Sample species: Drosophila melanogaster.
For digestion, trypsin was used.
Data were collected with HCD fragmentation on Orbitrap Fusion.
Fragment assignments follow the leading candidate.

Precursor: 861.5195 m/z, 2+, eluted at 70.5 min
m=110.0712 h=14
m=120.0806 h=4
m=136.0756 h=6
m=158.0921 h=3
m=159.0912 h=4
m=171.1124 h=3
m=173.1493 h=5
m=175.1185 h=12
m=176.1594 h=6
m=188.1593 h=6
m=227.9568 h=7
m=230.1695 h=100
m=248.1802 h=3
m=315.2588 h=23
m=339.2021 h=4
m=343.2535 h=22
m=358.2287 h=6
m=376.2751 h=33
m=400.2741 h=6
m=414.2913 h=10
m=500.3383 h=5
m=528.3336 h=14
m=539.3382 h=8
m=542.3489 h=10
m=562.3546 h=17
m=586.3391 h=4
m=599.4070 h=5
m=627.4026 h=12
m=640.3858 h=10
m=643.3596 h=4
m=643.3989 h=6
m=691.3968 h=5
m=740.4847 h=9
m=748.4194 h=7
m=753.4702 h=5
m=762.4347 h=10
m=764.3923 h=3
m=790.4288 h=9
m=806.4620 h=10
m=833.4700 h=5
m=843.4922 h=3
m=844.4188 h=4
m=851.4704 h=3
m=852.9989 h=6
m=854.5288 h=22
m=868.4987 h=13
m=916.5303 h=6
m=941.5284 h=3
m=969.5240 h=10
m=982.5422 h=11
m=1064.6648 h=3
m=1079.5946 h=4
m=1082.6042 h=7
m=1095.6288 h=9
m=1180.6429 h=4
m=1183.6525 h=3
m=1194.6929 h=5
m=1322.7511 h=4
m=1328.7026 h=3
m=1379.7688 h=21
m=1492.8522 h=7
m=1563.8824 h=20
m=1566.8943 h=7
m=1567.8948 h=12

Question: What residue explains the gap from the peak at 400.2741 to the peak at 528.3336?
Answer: Gap: 128.0595 | Match: glutamine (Q) | Residue mass: 128.0586

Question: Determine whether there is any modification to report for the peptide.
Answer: Yes, specifically a TMT 6/10/11-plex tag on the N-terminus.

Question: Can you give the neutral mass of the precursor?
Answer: Take the m/z, subtract 1.00728, multiply what remains by 2, and you get 1721.024 Da.

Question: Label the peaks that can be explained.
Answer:
158.0921  y1-NH3
175.1185  y1
230.1695  intact tag
315.2588  a1
339.2021  internal PLQ
343.2535  b1
400.2741  b2
500.3383  a3
528.3336  b3
599.4070  a4
627.4026  b4
740.4847  b5
851.4704  y7-NH3
852.9989  precursor-NH3^2
854.5288  b6
868.4987  y7
982.5422  y8
1064.6648  b8
1095.6288  y9
1194.6929  y10
1322.7511  y11
1379.7688  y12

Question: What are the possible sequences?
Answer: [+229.1629]-IGQVLNPLQQQVR 0.90

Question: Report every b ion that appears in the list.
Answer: b1, b2, b3, b4, b5, b6 and b8.

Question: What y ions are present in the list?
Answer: y1, y7, y8, y9, y10, y11 and y12.

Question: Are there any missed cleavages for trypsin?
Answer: Zero missed sites.

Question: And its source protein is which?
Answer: ALG-2 interacting protein X (ALiX, Q9VB05), residues 606 to 618.